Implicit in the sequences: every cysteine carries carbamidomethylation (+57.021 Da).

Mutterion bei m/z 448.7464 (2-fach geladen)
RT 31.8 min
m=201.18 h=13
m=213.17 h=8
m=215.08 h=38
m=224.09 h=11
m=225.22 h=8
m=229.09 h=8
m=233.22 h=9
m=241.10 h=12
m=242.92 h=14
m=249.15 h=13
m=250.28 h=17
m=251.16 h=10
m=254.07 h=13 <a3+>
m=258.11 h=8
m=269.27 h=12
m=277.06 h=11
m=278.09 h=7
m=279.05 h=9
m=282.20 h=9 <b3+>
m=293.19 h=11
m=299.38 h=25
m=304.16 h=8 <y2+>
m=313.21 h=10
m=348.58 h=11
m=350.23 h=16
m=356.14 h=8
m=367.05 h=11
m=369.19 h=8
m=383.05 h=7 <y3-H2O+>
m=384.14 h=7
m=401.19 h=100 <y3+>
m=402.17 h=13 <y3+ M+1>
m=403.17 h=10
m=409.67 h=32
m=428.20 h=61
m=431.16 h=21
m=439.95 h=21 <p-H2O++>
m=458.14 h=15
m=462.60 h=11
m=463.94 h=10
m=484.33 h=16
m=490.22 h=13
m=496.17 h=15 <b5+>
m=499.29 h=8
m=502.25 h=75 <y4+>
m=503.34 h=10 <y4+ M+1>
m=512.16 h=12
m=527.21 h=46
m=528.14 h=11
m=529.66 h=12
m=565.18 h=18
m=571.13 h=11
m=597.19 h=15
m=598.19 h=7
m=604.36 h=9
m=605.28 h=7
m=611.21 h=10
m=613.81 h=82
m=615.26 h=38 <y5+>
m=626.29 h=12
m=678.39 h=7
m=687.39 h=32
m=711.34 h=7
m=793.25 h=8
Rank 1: [-17.0265]-QAVLTPER
Certainty: 0.95
Alternatives: n/a
Mass error: +2.1 ppm | Cleavages seen: 4 of 7 | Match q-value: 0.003 | Protein match: Dimodular nonribosomal peptide synthase (dhbF, P45745) | Measured neutral mass: 895.478 Da | Order taken from the database: Q1-V3, E7-R8

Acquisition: Sample from Bacillus subtilis subsp. subtilis NCIB 3610 = ATCC 6051 = DSM 10. The protease used was trypsin. Fragmentation = HCD. Expect fragment mass errors of up to 0.5 m/z.